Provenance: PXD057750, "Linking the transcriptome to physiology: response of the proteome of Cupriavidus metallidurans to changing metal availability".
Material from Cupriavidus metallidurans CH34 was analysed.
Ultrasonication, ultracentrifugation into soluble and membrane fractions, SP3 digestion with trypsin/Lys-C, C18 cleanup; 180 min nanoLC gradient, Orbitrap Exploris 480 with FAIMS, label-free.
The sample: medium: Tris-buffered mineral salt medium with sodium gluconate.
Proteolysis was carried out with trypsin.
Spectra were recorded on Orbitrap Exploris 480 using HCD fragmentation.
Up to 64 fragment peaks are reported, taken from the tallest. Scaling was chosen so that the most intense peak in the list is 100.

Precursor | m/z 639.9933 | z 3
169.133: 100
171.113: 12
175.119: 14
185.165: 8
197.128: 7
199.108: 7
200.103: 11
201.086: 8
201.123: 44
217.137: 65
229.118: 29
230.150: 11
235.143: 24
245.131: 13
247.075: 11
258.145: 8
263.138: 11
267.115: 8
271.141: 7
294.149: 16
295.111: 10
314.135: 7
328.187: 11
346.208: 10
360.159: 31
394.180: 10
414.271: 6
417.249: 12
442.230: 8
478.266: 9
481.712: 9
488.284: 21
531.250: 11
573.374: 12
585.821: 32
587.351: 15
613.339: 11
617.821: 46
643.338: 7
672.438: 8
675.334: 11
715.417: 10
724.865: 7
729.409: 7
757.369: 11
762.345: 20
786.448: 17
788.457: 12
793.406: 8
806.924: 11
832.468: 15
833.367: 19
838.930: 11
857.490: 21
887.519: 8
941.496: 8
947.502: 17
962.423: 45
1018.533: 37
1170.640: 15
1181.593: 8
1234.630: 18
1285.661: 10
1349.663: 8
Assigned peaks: 346.208 (y3 +AQK) | 417.249 (y4 +A) | 488.284 (y5 +A) | 587.351 (y6 +V) | 715.417 (y7 +Q) | 786.448 (y8 +A) | 857.490 (y9 +A) | 762.345 (b6) | 833.367 (b7 +A) | 962.423 (b8 +E) | 481.712 (b8 2+) | 531.250 (b9 2+ +V) | 258.145 (y2-NH3) | 271.141 (internal AAQ)
Putative peptide: K(+57.02)QDDFAAEVAAQVAAAQK
P(correct): 65%
Other contenders: n/a